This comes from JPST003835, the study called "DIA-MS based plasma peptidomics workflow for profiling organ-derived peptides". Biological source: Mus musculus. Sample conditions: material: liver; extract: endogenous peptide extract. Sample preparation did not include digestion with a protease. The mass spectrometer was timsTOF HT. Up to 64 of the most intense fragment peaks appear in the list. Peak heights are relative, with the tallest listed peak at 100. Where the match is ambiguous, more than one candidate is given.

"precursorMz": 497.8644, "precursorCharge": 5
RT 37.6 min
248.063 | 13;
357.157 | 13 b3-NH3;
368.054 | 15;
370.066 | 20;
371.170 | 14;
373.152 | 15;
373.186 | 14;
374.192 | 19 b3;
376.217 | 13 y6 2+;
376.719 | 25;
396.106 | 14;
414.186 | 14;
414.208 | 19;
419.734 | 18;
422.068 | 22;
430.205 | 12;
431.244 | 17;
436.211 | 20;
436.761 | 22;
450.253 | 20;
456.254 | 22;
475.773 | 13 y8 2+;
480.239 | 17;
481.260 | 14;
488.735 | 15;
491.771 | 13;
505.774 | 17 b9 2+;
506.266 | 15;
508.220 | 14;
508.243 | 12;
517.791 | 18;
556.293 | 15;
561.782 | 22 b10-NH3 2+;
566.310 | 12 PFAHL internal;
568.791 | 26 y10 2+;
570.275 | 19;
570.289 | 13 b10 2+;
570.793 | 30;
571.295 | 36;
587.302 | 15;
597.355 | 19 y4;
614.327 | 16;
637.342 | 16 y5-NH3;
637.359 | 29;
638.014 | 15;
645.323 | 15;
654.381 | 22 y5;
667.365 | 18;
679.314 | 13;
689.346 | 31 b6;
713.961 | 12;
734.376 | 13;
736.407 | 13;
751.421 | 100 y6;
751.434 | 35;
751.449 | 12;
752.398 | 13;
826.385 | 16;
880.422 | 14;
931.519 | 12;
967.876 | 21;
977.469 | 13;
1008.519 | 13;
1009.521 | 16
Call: MKNPFAHLAEPLDAAQPGKRFF
Reliability: 90%
Share of listed intensity explained: 28%; Backbone bonds with an ion: 9 of 21; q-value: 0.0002; From protein: Cytoplasmic aconitate hydratase (Aco1, P28271); Organism: Mus musculus; Observed mass: 2484.286 Da